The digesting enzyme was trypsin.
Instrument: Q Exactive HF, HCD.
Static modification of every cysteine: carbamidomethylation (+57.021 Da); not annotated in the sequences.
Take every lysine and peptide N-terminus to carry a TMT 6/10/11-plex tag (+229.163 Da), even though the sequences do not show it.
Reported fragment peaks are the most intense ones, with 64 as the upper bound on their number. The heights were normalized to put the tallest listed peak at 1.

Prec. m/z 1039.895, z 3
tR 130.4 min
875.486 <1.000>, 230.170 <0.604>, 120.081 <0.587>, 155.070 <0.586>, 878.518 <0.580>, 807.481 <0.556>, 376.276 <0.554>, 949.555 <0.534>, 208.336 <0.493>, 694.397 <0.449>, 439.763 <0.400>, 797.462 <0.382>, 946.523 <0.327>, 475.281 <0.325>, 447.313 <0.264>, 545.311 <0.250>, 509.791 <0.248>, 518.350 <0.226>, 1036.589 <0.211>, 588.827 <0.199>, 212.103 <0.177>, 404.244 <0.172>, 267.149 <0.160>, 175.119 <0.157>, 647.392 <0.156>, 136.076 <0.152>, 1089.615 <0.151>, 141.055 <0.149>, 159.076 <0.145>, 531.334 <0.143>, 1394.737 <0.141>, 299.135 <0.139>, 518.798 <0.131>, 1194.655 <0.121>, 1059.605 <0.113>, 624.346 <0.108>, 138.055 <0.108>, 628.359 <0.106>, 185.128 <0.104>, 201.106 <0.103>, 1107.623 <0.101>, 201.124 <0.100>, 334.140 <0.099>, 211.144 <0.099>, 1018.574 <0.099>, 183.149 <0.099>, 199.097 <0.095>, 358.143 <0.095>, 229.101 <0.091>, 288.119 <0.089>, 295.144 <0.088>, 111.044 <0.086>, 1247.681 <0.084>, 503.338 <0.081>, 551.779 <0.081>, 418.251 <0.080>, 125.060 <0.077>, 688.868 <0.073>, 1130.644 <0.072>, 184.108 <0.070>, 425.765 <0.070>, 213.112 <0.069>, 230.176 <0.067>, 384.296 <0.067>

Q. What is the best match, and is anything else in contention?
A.
* TSLYLAASASAEFFADIALAPMEAAK: high

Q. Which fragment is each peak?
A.
120.081: imm(F)
136.076: imm(Y)
159.076: int AS
185.128: int LA
201.106: int PM-CO
201.124: int SL
229.101: int PM
230.170: intact tag
267.149: int FF-CO
288.119: int SAE
295.144: int FF
334.140: int FAD
358.143: int PME
376.276: y1+
418.251: b2+
447.313: y2+
503.338: a3+
518.350: y3+
531.334: b3+
647.392: y4+
694.397: b4+
807.481: b5+
875.486: y6+
878.518: b6+
946.523: y7+
949.555: b7+
1018.574: b8-H2O+
1036.589: b8+
1059.605: y8+
1089.615: b9-H2O+
1107.623: b9+
1130.644: y9+
1194.655: b10+
1247.681: b11-H2O+
1394.737: b12+

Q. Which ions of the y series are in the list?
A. y1, y2, y3, y4, y6, y7, y8 and y9.

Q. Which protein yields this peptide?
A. Solute carrier family 25 member 3 (SLC25A3, Q00325), residues 162 to 187.